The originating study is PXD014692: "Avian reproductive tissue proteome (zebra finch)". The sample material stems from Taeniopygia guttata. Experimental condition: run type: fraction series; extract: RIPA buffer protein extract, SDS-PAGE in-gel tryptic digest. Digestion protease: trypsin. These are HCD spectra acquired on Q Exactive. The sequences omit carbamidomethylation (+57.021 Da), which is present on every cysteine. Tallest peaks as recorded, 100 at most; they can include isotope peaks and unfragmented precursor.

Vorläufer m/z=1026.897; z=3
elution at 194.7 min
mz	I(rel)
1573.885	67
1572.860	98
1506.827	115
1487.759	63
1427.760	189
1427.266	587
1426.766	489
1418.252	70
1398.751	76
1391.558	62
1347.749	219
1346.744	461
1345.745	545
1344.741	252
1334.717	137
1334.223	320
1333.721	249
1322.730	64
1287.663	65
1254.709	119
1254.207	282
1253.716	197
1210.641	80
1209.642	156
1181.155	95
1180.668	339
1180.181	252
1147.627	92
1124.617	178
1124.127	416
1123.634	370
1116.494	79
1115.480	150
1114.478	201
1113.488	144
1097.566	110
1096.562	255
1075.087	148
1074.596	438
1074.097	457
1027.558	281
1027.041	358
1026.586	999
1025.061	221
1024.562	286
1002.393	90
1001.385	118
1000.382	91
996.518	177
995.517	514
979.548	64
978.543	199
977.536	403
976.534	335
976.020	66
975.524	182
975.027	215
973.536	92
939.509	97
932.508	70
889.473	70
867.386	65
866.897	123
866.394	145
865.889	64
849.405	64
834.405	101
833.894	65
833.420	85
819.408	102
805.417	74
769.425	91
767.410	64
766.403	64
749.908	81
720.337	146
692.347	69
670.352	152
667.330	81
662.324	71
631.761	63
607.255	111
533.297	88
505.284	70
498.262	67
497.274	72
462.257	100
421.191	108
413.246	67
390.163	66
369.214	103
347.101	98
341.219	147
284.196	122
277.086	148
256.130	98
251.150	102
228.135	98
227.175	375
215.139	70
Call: LLGQ(+0.98)CFLVVVATRNPSLLTPEVHASLDK
Assignment confidence: 99%
Mods: deamidation on Q4
Monoisotopic mass: 3077.6583 Da
Matched intensity: 51%
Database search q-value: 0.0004
Observed mass: 3077.669 Da
Residues whose order the peaks leave open: T12-N14, P15-S16, P20-E21, S25-K28
Fragment annotation:
215.139 int. LT
227.175 b2
284.196 b3
347.101 int. GQ(+0.98)C
413.246 b4
421.191 int. CFL
462.257 y4
498.262 y9++
533.297 y5
670.352 y6
692.347 a6
720.337 b6
769.425 y7
833.420 b7
932.508 b8
939.509 y17++
975.027 y18++
975.524 y18++ 13C
976.020 y18++ 13C2
995.517 y9
996.518 y9 13C
1024.562 y19++
1025.061 y19++ 13C
1074.097 y20++
1074.596 y20++ 13C
1096.562 y10
1097.566 y10 13C
1123.634 y21++
1124.127 y21++ 13C
1180.181 y22++
1209.642 y11
1210.641 y11 13C
1253.716 y23++
1254.207 y23++ 13C
1254.709 y23++ 13C2
1322.730 y12
1333.721 y24++
1334.223 y24++ 13C
1334.717 y24++ 13C2
1426.766 y26++
1427.266 y26++ 13C
1427.760 y26++ 13C2
1506.827 y14
1572.860 b14